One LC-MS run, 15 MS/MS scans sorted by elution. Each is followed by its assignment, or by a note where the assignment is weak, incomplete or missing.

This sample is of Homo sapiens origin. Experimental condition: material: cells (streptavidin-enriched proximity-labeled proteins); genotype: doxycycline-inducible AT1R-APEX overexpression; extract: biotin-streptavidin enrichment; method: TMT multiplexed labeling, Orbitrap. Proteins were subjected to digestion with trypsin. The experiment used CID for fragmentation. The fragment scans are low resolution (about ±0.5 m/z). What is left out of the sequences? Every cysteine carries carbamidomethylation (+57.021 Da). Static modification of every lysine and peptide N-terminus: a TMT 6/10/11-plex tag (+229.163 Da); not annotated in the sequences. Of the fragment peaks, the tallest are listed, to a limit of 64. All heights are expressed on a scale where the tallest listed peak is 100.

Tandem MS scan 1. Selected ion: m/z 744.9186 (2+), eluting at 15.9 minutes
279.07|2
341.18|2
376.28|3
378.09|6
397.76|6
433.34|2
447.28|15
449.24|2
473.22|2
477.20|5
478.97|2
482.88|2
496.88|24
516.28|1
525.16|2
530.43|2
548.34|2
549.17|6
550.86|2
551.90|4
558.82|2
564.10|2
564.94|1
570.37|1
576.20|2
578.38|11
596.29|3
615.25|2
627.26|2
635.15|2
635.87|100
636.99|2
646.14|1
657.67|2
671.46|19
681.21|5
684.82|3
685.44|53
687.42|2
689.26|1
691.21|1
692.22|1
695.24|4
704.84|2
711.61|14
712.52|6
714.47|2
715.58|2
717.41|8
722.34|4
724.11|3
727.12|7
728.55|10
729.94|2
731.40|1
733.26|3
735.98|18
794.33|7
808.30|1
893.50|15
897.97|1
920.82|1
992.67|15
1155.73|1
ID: GTHGVIVVYDVT (confidence 99%)
Assigned peaks: 596.29 is y5, 695.24 is y6, 681.21 is b5, 794.33 is b6, 893.50 is b7, 447.28 is b7^2, 992.67 is b8, 578.38 is b9^2, 635.87 is b10^2, 685.44 is b11^2, 496.88 is y4 or b8^2, 735.98 is prec-H2O^2

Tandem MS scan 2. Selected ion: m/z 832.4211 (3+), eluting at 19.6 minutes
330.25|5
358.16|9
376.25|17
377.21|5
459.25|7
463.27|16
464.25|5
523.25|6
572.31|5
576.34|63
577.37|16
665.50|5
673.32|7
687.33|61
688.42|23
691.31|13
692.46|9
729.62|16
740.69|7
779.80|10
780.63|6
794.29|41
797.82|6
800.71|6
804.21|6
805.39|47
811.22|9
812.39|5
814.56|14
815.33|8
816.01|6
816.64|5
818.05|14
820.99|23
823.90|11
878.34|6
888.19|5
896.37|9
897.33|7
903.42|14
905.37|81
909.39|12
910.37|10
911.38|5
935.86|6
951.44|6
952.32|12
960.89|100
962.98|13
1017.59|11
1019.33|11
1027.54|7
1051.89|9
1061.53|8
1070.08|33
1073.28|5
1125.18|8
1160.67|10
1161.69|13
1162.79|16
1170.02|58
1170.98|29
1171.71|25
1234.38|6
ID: no peptide assigned

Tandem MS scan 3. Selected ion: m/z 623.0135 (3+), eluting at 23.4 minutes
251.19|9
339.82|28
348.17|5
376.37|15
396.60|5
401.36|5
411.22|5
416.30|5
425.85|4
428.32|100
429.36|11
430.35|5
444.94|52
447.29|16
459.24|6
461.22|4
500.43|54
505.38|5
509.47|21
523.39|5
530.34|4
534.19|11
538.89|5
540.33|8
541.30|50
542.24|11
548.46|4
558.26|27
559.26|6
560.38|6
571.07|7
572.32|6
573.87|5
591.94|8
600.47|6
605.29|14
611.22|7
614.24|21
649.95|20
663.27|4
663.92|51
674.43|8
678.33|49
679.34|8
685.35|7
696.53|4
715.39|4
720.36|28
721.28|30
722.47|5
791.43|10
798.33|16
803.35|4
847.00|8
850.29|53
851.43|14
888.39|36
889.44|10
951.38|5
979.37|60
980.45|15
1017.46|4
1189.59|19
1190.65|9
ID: LSQYQ[+0.9840]EPLHLPGVR (confidence 95%)
Assigned peaks: 428.32 is y4, 541.30 is y5, 678.33 is y6, 791.43 is y7, 888.39 is y8, 444.94 is y8^2, 1017.46 is y9, 509.47 is y9^2, 573.87 is y10^2, 558.26 is b3, 721.28 is b4, 850.29 is b5, 979.37 is b6, 538.89 is b7^2, 1189.59 is b8, 663.92 is b9^2, 720.36 is b10^2, 847.00 is b13^2, 411.22 is y4-NH3, 500.43 is y9-H2O^2, 540.33 is b3-H2O, 339.82 is y6^2 or y9^3, 429.36 is y4+i, 542.24 is y5+i, 559.26 is b3+i, 679.34 is y6+i, 722.47 is b4+i, 851.43 is b5+i, 889.44 is y8+i, 980.45 is b6+i, 1190.65 is b8+i

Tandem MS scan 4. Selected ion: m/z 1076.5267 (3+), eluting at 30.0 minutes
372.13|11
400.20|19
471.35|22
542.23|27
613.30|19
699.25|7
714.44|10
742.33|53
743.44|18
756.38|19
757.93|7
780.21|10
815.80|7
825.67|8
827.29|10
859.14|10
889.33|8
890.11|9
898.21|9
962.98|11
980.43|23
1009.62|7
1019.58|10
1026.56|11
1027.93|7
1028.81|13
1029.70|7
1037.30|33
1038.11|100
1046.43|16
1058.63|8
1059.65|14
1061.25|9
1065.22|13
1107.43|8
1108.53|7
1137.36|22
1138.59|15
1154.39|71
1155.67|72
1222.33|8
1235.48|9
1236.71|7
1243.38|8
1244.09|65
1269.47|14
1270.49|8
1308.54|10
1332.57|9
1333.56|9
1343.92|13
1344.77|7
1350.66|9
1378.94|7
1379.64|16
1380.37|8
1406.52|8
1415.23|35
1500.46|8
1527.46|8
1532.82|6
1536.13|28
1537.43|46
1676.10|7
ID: unidentified

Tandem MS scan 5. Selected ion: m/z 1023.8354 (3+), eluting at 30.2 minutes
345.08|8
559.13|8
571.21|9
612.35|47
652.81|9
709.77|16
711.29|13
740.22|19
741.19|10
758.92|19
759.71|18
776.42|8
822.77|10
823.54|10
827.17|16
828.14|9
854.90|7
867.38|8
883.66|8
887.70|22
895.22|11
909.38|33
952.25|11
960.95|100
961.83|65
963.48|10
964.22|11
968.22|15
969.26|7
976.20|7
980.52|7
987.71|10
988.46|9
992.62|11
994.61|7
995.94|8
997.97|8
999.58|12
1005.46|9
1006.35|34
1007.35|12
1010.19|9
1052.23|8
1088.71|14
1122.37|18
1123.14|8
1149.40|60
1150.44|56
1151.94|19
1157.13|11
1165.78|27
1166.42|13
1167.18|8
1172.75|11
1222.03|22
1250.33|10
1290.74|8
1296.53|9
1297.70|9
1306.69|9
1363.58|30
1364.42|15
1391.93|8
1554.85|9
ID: VSGDYGHPVYIVQEM[+15.9949]PPQSPANIYY (confidence 99%)
Assigned peaks: 345.08 is y2, 740.22 is y6, 827.17 is y7, 1052.23 is y9, 1149.40 is y10, 1296.53 is y11, 652.81 is b10^2, 758.92 is b12^2, 822.77 is b13^2, 887.70 is b14^2, 960.95 is b15^2, 1165.78 is b19^2, 1306.69 is b22^2, 1363.58 is b23^2, 1297.70 is b22-H2O^2, 1122.37 is b18^2 or y19-H2O^2, 741.19 is y6+i, 828.14 is y7+i

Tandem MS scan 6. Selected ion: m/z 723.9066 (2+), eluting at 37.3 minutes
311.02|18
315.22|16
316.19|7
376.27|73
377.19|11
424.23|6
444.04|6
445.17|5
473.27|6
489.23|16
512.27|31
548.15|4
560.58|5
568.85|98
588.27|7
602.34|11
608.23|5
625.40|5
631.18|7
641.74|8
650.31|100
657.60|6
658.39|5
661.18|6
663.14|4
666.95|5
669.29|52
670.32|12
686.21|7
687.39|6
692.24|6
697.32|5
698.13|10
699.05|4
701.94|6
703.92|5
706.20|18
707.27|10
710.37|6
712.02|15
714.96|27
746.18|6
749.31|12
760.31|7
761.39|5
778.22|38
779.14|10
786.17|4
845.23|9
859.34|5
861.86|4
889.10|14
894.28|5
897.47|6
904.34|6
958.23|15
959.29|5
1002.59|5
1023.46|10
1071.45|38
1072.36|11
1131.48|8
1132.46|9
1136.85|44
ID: ILNVPQELYE (confidence 65%)
Assigned peaks: 311.02 is y2, 424.23 is y3, 778.22 is y6, 669.29 is b4, 1023.46 is b7, 663.14 is y5-H2O, 760.31 is y6-H2O, 859.34 is y7-H2O, 749.31 is b5-NH3, 315.22 is a1, 714.96 is prec-H2O^2, 670.32 is b4+i, 779.14 is y6+i

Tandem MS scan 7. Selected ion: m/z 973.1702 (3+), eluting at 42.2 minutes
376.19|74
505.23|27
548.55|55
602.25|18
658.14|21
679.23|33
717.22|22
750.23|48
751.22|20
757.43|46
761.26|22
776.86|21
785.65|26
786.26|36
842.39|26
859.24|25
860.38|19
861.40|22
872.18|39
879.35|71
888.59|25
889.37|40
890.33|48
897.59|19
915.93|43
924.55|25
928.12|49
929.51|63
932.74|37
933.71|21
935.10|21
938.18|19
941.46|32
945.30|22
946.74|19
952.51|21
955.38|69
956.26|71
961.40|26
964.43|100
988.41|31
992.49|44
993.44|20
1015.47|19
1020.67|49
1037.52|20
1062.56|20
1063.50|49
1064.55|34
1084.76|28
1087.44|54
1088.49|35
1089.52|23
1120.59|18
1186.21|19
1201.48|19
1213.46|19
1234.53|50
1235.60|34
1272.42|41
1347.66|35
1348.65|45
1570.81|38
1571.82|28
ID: CLAAEDVVFIGPDTHAIQ[+0.9840]AMGDK (confidence 95%)
Assigned peaks: 376.19 is y1, 679.23 is y4, 750.23 is y5, 879.35 is y6, 992.49 is y7, 1063.50 is y8, 757.43 is y12^2, 505.23 is y12^3, 1570.81 is y13, 786.26 is y13^2, 842.39 is y14^2, 915.93 is y15^2, 1015.47 is y17^2, 889.37 is b6, 988.41 is b7, 1087.44 is b8, 1234.53 is b9, 1347.66 is b10, 859.24 is b14^2, 928.12 is b15^2, 1084.76 is b18^2, 776.86 is y13-H2O^2, 861.40 is y6-H2O or a6, 751.22 is y5+i, 993.44 is y7+i, 1064.55 is y8+i, 1088.49 is b8+i, 1235.60 is b9+i, 1571.82 is y13+i

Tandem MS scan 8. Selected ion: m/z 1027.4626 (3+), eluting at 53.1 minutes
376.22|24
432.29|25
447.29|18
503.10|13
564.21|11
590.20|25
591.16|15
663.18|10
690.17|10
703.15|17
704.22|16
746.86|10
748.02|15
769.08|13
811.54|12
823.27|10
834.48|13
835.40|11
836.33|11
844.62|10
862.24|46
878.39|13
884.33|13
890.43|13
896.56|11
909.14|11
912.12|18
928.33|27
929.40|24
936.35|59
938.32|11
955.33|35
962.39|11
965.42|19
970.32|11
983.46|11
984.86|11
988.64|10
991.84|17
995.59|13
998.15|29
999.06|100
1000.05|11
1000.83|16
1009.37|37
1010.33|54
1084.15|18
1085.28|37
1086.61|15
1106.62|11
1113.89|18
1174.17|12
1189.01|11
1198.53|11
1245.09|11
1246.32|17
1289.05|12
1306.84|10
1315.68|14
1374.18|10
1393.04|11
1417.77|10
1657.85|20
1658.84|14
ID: TQTDFNDMEDDDPQISYMISAWAR picked at isotope +2 (confidence 70%) / TQ[+0.9840]TDFNDMEDDDPQISYMISAWAR picked at isotope +1 (confidence 10%) / TQTDFN[+0.9840]DMEDDDPQISYMISAWAR picked at isotope +1 (confidence 10%)
Either deamidation, or the instrument picked a heavier isotope.
Assigned peaks for the leading candidate: 432.29 is y3, 503.10 is y4, 590.20 is y5, 703.15 is y6, 834.48 is y7, 884.33 is y15^2, 936.35 is b6, 998.15 is b15^2, 1245.09 is b19^2, 1113.89 is b17-H2O^2

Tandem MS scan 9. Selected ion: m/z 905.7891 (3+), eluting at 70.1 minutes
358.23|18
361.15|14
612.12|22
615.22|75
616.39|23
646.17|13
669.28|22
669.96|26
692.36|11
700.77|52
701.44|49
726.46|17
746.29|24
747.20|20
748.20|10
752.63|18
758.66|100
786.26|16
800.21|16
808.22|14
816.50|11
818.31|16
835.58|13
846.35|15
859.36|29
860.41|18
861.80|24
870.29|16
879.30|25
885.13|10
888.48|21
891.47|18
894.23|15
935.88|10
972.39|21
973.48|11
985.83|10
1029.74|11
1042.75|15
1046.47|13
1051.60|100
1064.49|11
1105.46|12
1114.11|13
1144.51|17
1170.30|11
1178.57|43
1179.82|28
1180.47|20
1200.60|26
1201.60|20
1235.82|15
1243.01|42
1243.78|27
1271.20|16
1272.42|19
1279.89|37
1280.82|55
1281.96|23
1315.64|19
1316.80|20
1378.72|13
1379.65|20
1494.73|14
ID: unassigned

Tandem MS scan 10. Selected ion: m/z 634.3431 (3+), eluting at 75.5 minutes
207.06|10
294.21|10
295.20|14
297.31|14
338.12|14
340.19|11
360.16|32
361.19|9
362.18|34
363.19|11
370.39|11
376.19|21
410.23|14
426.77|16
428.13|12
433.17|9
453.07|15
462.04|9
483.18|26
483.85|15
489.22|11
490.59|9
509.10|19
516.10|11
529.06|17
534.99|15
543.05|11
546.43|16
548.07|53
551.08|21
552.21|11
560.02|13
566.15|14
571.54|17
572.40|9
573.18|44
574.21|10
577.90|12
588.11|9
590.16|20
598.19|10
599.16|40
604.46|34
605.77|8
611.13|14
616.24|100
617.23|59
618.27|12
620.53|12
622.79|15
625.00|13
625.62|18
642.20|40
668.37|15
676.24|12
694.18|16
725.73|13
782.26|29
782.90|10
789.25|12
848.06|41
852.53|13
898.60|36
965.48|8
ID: DPSLPLLELQDIMTS (confidence 90%)
Assigned peaks: 207.06 is y2, 338.12 is y3, 566.15 is y5, 694.18 is y6, 529.06 is b3, 642.20 is b4, 852.53 is b6, 965.48 is b7, 483.18 is b7^2, 548.07 is b8^2, 604.46 is b9^2, 668.37 is b10^2, 725.73 is b11^2, 782.26 is b12^2, 848.06 is b13^2, 898.60 is b14^2

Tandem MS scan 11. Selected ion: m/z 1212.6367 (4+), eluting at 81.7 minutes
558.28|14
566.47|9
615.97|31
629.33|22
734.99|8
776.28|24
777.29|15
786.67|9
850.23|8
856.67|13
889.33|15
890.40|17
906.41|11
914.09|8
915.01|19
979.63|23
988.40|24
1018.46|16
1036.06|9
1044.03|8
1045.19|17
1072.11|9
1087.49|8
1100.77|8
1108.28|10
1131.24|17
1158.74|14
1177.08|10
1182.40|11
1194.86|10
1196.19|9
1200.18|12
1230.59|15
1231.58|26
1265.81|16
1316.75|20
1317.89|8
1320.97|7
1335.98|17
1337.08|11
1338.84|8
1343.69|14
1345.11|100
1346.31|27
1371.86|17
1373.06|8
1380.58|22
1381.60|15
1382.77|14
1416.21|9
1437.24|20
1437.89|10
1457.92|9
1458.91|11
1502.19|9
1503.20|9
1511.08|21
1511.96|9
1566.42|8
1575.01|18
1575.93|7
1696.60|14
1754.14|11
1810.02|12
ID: TNIAFLQNVLNNQQFLAGTVDTQFIDENPELFQLRPAQNR picked at isotope +1 (confidence 75%)
Assigned peaks: 734.99 is y12^2, 914.09 is y15^2, 1265.81 is y21^2, 1345.11 is y23^2, 558.28 is b3, 629.33 is b4, 776.28 is b5, 889.33 is b6, 1230.59 is b9, 615.97 is b9^2, 1343.69 is b10, 850.23 is b13^2, 1316.75 is b22^2, 1511.08 is b25^2, 1044.03 is y17^2 or y27-H2O^3, 1380.58 is b23^2 or y24^2, 777.29 is b5+i

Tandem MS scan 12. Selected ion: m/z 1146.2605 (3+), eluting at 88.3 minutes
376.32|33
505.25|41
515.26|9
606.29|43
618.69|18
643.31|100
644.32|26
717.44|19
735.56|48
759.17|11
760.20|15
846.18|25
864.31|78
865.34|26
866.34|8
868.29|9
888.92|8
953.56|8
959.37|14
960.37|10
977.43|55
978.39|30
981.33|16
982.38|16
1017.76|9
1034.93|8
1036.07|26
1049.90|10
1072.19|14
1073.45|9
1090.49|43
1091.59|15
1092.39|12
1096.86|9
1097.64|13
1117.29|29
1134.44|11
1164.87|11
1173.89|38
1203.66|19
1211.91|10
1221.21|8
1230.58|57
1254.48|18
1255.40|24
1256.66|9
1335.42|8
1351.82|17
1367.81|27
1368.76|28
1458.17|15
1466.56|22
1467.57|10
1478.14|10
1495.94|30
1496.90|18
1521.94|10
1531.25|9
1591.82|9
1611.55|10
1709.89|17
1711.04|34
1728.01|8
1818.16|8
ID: GDLQPQ[+0.9840]LDSALQDVNDMYLLLEETEK (confidence 30%) / GDLQ[+0.9840]PQLDSALQDVNDMYLLLEETEK (confidence 20%) / GDLQPQLDSALQDVN[+0.9840]DMYLLLEETEK (confidence 15%) / GDLQPQLDSALQDVNDMYLLLEETEK picked at isotope +1 (confidence 15%)
Assigned peaks for the leading candidate: 376.32 is y1, 505.25 is y2, 606.29 is y3, 735.56 is y4, 864.31 is y5, 977.43 is y6, 1090.49 is y7, 1203.66 is y8, 1034.93 is y15^2, 515.26 is b3, 643.31 is b4, 1097.64 is b8, 1255.40 is b10, 1368.76 is b11, 1711.04 is b14, 1036.07 is b17^2, 1173.89 is b19^2, 1230.58 is b20^2, 1351.82 is b22^2, 1466.56 is b24^2, 1531.25 is b25^2, 717.44 is y4-H2O, 1073.45 is y7-NH3, 1709.89 is y12-NH3, 644.32 is b4+i, 865.34 is y5+i, 978.39 is y6+i

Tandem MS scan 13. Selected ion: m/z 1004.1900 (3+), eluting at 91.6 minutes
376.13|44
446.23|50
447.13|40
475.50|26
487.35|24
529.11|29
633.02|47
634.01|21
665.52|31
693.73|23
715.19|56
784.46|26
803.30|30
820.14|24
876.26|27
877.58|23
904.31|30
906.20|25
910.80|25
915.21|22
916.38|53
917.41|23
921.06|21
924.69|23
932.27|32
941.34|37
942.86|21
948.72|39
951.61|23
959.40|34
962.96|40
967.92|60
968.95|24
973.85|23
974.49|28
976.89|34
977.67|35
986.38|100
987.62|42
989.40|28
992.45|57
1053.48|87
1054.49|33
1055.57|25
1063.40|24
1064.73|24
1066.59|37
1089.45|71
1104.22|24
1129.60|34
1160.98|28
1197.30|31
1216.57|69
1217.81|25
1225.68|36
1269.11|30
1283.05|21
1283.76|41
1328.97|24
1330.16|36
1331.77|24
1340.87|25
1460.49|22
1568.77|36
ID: SVLADCVDIDSYILYHLLEDSALR picked at isotope +1 (confidence 99%)
Assigned peaks: 446.23 is y4, 916.38 is y8, 1053.48 is y9, 1216.57 is y10, 665.52 is y11^2, 904.31 is y15^2, 974.49 is b7, 1089.45 is b8, 784.46 is b12^2, 1104.22 is b17^2, 1160.98 is b18^2, 1283.05 is b20^2, 803.30 is y7 or y13^2, 917.41 is y8+i, 1054.49 is y9+i

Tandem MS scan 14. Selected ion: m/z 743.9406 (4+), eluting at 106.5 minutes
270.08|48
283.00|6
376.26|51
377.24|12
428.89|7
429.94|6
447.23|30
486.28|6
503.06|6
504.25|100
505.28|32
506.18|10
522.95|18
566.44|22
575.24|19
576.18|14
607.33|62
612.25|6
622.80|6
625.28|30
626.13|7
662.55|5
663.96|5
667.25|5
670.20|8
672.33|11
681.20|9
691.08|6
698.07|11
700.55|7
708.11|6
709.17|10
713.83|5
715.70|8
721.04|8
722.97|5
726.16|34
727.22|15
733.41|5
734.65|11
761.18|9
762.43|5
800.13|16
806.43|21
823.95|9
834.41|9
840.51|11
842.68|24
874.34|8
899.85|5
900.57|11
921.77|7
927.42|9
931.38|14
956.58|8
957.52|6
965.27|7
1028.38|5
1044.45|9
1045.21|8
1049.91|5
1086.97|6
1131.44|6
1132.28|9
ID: GTLMELGISPIVTSGLIMQLLAGAK picked at isotope +1 (confidence 90%)
Assigned peaks: 376.26 is y1, 447.23 is y2, 504.25 is y3, 575.24 is y4, 672.33 is y11^2, 1049.91 is y19^2, 761.18 is b5, 874.34 is b6, 931.38 is b7, 1044.45 is b8, 522.95 is b8^2, 1131.44 is b9, 566.44 is b9^2, 721.04 is b12^2, 899.85 is b16^2, 956.58 is b17^2, 486.28 is y3-H2O, 834.41 is b15-H2O^2, 377.24 is y1+i, 505.28 is y3+i

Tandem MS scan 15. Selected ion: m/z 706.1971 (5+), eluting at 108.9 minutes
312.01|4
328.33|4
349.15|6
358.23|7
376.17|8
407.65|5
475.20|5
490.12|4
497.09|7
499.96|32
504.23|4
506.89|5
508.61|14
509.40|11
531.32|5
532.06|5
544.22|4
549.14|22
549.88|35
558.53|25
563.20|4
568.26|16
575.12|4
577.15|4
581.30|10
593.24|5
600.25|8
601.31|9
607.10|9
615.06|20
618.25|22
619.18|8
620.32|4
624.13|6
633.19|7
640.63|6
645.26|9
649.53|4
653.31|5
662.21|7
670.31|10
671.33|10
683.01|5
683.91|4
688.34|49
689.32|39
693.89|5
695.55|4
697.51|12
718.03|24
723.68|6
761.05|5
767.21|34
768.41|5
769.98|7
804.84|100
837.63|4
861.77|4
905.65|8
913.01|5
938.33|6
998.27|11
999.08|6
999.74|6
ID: MLGSPVDSVLFYAITTLHNLLLHQEGAK picked at isotope +1 (confidence 95%)
Assigned peaks: 376.17 is y1, 504.23 is y3, 718.03 is y17^3, 767.21 is y18^3, 804.84 is y19^3, 531.32 is b3, 618.25 is b4, 558.53 is b9^2, 615.06 is b10^2, 688.34 is b11^2, 600.25 is b4-H2O, 697.51 is b5-H2O, 619.18 is b4+i